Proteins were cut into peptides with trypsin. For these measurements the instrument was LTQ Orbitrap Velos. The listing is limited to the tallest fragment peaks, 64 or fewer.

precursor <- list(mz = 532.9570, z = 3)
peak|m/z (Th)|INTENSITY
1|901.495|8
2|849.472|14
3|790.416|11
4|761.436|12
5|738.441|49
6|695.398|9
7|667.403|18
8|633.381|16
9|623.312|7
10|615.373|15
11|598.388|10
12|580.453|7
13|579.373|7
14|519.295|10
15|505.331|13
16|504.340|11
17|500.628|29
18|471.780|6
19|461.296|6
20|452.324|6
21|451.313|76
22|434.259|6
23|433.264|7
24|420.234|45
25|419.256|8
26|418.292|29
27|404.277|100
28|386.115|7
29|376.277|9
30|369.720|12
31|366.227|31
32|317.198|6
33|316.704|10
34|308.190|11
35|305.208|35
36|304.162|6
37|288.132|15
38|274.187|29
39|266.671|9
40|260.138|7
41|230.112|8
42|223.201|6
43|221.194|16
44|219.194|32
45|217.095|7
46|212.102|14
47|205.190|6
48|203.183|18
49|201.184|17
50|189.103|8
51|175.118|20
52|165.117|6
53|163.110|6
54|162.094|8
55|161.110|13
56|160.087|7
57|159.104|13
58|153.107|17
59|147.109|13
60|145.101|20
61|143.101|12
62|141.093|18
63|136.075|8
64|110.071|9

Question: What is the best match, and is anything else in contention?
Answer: [iTRAQ8plex]-VQTQAS[Phospho]FK[iTRAQ8plex]
Certainty: 0.99

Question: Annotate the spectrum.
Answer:
  451.313 y1
  404.277 b1
  633.381 b3
  761.436 b4
  667.403 y3-H3PO4
  738.441 y4-H3PO4
  369.720 y4-H3PO4^2+
  615.373 b3-H2O
  901.495 b6-H3PO4
  504.340 a2
  305.208 whole tag